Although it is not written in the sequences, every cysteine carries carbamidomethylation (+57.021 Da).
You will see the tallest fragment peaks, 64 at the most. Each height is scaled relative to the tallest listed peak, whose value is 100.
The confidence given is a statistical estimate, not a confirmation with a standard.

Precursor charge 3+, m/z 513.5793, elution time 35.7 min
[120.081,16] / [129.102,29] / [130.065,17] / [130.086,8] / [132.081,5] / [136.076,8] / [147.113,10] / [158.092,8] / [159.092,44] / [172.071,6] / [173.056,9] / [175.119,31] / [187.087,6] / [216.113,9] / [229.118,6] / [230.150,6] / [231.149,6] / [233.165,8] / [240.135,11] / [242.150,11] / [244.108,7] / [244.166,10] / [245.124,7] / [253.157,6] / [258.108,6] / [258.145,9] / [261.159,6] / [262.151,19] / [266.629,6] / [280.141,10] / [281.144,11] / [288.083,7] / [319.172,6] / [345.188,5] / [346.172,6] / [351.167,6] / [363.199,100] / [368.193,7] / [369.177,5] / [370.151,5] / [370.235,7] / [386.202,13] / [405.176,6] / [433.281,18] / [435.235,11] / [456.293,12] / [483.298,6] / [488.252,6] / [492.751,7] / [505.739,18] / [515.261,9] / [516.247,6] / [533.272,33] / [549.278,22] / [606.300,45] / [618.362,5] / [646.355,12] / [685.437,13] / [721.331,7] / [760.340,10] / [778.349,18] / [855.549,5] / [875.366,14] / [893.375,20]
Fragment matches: y1 (175.12), y2 (262.15), y3 (363.20), y4 (549.28), y5 (606.30), y6 (721.33), y7 (778.35), y8 (893.38), b2 (258.15), b3 (386.20), b4 (533.27), b5 (646.36), y1-NH3 (158.09), y2-NH3 (245.12), y3-H2O (345.19), y3-NH3 (346.17), y4-NH3++ (266.63), y7-H2O (760.34), y8-H2O (875.37), b2-H2O (240.14), b3-H2O (368.19), b3-NH3 (369.18), b4-H2O (515.26), b4-NH3 (516.25), a2 (230.15), a5 (618.36), int DG (173.06), int GW-CO (216.11), int LD (229.12), int FL-CO (233.17), int GW (244.11), int EQ (258.11), int FL (261.16), int DGD (288.08), int EQF (405.18), Imm-F (120.08), Imm-W (159.09)
Call: KEQFLDGDGWTSR
Certainty: very strong, 99%
Mods: none
Chemical formula: C67H99N19O23
Explained intensity: 68%
Bonds covered: 11 of 12
Protein's organism: Homo sapiens
Precursor neutral mass: 1537.716 Da
Order not fixed by the main ion series: K1-E2

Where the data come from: This one is from Homo sapiens. The sample: clinical group: histologically normal; time: adult; material: monocytes; extract: basic reversed-phase peptide fractionation; method: basic reversed-phase fractionation, LTQ Orbitrap Elite; fraction: 19. Ions fragmented via HCD.